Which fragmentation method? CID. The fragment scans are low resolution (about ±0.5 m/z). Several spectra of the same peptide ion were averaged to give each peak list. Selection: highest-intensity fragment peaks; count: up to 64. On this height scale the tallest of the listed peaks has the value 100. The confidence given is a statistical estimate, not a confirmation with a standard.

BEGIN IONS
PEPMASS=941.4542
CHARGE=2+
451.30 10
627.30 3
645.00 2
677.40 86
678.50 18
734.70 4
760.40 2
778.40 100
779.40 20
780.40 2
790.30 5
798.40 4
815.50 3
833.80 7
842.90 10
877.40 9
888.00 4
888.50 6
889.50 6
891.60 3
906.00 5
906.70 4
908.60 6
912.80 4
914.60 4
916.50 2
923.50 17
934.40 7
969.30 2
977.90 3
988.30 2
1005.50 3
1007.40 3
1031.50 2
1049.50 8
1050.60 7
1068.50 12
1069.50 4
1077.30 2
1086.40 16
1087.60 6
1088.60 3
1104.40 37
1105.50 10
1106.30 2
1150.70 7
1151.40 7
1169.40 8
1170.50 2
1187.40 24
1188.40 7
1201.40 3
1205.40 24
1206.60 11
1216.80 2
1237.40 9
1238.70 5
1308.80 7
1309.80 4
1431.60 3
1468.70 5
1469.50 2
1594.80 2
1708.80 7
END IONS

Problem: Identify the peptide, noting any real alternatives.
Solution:
- VVSQC[Carbamidomethyl]ASTDGVTPEYLR	99%

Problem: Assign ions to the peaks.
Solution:
y3 451.30
b6-18 627.30
y5 677.40
y5 isotope 678.50
y6-18 760.40
y6 778.40
y6 isotope 779.40
b8-18 815.50
y7 877.40
y8-18 916.50
y8 934.40
b10-17 988.30
b10 1005.50
y9-18 1031.50
y9 1049.50
y9 isotope 1050.60
b11-18 1086.40
b11 1104.40
b11 isotope 1105.50
y10 1150.70
b12-18 1187.40
b12 1205.40
b12 isotope 1206.60
y11 1237.40
y12 1308.80
y12 isotope 1309.80
b14 1431.60
y13 1468.70
y13 isotope 1469.50
b15 1594.80

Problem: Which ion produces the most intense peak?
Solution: Ion: y6. m/z: 778.40. Corresponds to the last 6 residues (TPEYLR), charge 1+.

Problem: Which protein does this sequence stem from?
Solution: U2 snRNP component prp10 (prp10, Q10178), residues 692 to 708.

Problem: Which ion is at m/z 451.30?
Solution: m/z 451.30 is labelled y3, which refers to the last 3 residues (YLR), charge 1+.

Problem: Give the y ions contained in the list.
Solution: y3, y5, y6, y7, y8, y9, y10, y11, y12 and y13.